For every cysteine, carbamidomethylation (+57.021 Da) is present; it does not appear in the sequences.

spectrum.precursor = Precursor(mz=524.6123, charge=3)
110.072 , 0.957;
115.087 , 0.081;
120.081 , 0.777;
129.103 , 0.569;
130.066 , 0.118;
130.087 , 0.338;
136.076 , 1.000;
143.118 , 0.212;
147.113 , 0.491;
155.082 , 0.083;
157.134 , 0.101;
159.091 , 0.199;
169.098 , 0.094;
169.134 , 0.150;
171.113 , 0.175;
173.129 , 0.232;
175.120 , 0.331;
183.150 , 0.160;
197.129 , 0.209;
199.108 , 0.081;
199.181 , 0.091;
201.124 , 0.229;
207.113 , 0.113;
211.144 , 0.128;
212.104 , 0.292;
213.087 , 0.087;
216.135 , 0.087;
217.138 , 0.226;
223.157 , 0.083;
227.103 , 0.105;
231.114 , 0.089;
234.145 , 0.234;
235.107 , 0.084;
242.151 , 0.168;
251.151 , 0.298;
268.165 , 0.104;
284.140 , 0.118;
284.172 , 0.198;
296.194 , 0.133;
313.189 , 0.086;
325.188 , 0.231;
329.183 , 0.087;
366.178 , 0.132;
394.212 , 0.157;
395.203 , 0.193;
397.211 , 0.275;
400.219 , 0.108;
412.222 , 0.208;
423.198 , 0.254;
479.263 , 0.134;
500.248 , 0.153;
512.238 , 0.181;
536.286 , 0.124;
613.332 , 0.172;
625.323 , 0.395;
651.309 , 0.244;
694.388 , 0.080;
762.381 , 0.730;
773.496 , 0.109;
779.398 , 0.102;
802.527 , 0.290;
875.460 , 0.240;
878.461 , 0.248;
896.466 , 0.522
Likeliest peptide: LSLQAYPWLTDHK
Confidence in the match: 99%
Chemical formula: C74H110N18O20
Bonds covered: 6 of 12
Neutral mass: 1570.815 Da
Stretches of unproven order: L1-S2, L3-Y6, P7-W8, T10-D11
Explained peaks:
m/z 147.113: y1
m/z 284.172: y2
m/z 500.248: y4
m/z 613.332: y5
m/z 896.466: y7
m/z 201.124: b2
m/z 129.103: y1-H2O
m/z 130.087: y1-NH3
m/z 878.461: y7-H2O
m/z 296.194: b3-H2O
m/z 173.129: a2
m/z 313.189: internal LQA
m/z 329.183: internal SLQ
m/z 400.219: internal SLQA
m/z 110.072: immonium H
m/z 136.076: immonium Y
m/z 159.091: immonium W

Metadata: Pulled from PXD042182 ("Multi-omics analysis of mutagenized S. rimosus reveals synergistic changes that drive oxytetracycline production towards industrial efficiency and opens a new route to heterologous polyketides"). organism=Streptomyces rimosus subsp. rimosus. Protease used: trypsin. Spectra were acquired on Q Exactive HF. Peaks come from MaxQuant's processed lists, in which most multiply charged fragments are given as 1+.